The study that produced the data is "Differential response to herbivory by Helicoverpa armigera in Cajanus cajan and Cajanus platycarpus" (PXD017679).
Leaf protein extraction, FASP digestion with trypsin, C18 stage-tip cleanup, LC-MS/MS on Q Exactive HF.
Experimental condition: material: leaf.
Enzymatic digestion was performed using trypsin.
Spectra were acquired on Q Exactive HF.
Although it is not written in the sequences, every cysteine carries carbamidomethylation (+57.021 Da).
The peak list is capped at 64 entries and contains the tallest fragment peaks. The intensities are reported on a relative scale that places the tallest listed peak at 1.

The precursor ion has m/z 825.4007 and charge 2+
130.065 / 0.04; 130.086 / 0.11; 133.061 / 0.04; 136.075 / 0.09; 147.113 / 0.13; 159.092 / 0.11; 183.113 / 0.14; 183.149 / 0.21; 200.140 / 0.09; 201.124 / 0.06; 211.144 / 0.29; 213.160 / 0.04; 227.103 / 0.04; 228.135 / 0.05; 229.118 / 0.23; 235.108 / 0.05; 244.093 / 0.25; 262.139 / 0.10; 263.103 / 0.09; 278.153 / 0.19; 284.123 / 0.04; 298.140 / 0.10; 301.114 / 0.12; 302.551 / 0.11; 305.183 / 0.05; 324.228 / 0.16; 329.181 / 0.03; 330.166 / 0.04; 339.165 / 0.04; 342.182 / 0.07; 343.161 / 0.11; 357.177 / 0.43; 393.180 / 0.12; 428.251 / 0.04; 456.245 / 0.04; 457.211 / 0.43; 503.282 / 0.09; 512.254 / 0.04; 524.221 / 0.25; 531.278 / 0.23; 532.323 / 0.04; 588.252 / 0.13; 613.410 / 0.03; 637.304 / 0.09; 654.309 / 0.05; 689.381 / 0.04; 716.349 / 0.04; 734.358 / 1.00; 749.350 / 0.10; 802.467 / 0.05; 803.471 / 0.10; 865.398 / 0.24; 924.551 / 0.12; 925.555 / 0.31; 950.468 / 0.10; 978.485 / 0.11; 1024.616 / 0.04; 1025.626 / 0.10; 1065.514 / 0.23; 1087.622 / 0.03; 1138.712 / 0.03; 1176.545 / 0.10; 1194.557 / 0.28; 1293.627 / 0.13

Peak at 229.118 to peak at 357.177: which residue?
That is a gap of 128.059, so it matches glutamine (Q) (residue mass 128.059).

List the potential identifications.
* IDQVESLMPIMDMK - 0.99

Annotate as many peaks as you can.
  147.113 y1
  278.153 y2
  393.180 y3
  524.221 y4
  637.304 y5
  734.358 y6
  865.398 y7
  978.485 y8
  1065.514 y9
  1194.557 y10
  1293.627 y11
  229.118 b2
  357.177 b3
  456.245 b4
  130.086 y1-NH3
  716.349 y6-H2O
  1176.545 y10-H2O
  339.165 b3-H2O
  654.309 b6-H2O
  201.124 a2
  329.181 a3
  428.251 a4
  183.149 internal-PI-CO
  200.140 internal-QV-CO
  211.144 internal-PI
  228.135 internal-QV
  244.093 internal-DQ
  330.166 internal-ESL
  342.182 internal-LMP
  343.161 internal-DQV
  457.211 internal-PIMD
  588.252 internal-PIMDM

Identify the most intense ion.
The signal at m/z 734.358 corresponds to y6, namely the last 6 residues (PIMDMK), charge 1+.

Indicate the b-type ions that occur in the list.
b2, b3 and b4.

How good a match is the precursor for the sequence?
The error is -0.4 ppm, given a calculated m/z of 825.4010.